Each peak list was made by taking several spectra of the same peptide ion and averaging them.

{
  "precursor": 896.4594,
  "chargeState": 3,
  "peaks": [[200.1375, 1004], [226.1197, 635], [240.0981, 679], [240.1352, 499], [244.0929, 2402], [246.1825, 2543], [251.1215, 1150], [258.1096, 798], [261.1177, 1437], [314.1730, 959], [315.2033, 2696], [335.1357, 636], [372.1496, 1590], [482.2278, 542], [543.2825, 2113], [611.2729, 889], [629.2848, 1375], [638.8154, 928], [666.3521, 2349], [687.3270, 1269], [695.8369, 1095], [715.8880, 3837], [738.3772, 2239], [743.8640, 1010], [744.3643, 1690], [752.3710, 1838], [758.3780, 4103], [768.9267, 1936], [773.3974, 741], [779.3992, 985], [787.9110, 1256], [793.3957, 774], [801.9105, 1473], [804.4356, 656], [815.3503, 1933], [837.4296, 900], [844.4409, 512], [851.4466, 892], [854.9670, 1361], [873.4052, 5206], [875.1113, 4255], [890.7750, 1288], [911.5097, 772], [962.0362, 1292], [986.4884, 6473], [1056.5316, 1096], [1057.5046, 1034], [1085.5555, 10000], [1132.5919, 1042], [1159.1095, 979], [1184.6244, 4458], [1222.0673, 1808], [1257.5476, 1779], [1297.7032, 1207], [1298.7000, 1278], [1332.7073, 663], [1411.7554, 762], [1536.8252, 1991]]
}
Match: DGAQKEADKLGYNLVVLDSQNNPAK
How sure: 0.99
PTMs: none | Molecular formula: C115H187N33O41 | Monoisotopic mass: 2686.3562 Da | Matched intensity: 62%
Peak labels: y2-H2O (200.1375), b3 (244.0929), y3 (315.2033), internal GYN (335.1357), b4 (372.1496), b5-H2O (482.2278), y5 (543.2825), b6-H2O (611.2729), b6 (629.2848), b12 2+ (638.8154), b13-NH3 2+ (687.3270), b13 2+ (695.8369), b14-NH3 2+ (743.8640), b14-NH3 2+ 13C (744.3643), b14 2+ (752.3710), y7 (758.3780), y14-NH3 2+ (779.3992), y14 2+ (787.9110), b15-NH3 2+ (793.3957), b15 2+ (801.9105), b8 (815.3503), b16 2+ (851.4466), y8 (873.4052), precursor-NH3 3+ (890.7750), y9 (986.4884), b10 (1056.5316), y10 (1085.5555), y11 (1184.6244), y12 (1297.7032), y12 13C (1298.7000), y13 (1411.7554)

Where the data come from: The sample comes from Escherichia coli. Precursors were fragmented using HCD.